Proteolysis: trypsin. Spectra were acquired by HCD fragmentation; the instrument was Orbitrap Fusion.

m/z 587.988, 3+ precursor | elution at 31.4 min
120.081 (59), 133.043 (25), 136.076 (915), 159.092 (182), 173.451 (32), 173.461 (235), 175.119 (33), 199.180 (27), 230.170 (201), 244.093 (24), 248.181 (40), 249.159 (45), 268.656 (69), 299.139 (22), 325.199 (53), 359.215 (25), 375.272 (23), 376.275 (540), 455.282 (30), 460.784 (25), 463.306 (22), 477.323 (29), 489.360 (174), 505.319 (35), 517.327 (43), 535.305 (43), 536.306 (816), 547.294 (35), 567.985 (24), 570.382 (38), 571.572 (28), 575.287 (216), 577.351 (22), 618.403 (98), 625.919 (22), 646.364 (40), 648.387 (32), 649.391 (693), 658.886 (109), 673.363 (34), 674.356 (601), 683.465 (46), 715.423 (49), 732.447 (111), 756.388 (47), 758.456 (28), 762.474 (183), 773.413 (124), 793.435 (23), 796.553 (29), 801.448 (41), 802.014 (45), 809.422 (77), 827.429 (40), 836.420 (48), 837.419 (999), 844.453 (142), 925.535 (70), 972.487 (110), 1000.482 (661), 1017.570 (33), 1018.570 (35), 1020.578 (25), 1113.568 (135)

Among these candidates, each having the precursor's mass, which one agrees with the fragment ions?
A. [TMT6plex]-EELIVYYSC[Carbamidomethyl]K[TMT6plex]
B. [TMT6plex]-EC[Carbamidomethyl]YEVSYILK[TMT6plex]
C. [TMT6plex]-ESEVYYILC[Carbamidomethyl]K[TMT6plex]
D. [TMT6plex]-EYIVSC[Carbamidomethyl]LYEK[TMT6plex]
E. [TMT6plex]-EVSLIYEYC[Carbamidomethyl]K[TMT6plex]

Answer C: [TMT6plex]-ESEVYYILC[Carbamidomethyl]K[TMT6plex]. Matching the b and y ions to the spectrum gives 4 for A, 3 for B, 13 for C, 3 for D and 4 for E.

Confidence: 0.99
What each peak is:
m/z 133.043: imm. C(cam)
m/z 136.076: imm. Y
m/z 230.170: whole tag
m/z 268.656: y(2)^2+
m/z 325.199: y(3)^2+
m/z 359.215: b(1)
m/z 376.275: y(1)
m/z 536.306: y(2)
m/z 547.294: a(3)
m/z 575.287: b(3)
m/z 646.364: a(4)
m/z 649.391: y(3)
m/z 674.356: b(4)
m/z 762.474: y(4)
m/z 809.422: a(5)
m/z 837.419: b(5)
m/z 925.535: y(5)
m/z 972.487: a(6)
m/z 1000.482: b(6)
m/z 1113.568: b(7)